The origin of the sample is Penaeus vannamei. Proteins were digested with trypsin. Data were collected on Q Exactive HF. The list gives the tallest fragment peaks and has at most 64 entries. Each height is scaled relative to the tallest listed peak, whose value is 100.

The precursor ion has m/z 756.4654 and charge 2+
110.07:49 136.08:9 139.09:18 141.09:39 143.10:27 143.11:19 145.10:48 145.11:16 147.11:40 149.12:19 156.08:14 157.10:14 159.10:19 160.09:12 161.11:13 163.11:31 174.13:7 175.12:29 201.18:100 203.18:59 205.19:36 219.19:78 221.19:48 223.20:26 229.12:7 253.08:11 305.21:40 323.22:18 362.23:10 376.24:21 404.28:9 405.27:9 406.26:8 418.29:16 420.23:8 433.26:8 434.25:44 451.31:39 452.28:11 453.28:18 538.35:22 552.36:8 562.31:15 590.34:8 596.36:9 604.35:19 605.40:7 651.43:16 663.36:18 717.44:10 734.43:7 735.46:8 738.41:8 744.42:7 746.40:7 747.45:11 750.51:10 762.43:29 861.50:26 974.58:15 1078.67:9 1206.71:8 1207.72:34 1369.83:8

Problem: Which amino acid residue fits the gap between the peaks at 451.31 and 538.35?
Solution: They sit 87.04 apart, and that matches serine (S) (residue mass 87.03).

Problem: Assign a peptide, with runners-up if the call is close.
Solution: (itraq8)-EQTVVLSK(itraq8)
P(correct): 0.99

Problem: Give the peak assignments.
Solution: 406.26 -> a1, 434.25 -> b1, 451.31 -> y1, 538.35 -> y2, 562.31 -> b2, 651.43 -> y3, 663.36 -> b3, 734.43 -> a4, 744.42 -> b4-H2O, 747.45 -> parent-H2O²⁺, 750.51 -> y4, 762.43 -> b4, 861.50 -> b5, 974.58 -> b6, 1078.67 -> y7

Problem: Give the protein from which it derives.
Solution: Trypsin (C7M84_001938, A0A3R7SX10), residues 125 to 132 (other genes whose proteins hold it: 11).

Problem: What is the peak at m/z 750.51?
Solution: m/z 750.51 corresponds to y4, i.e. the last 4 residues (VLSK), charge 1+.

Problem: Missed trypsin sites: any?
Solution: No missed cleavages.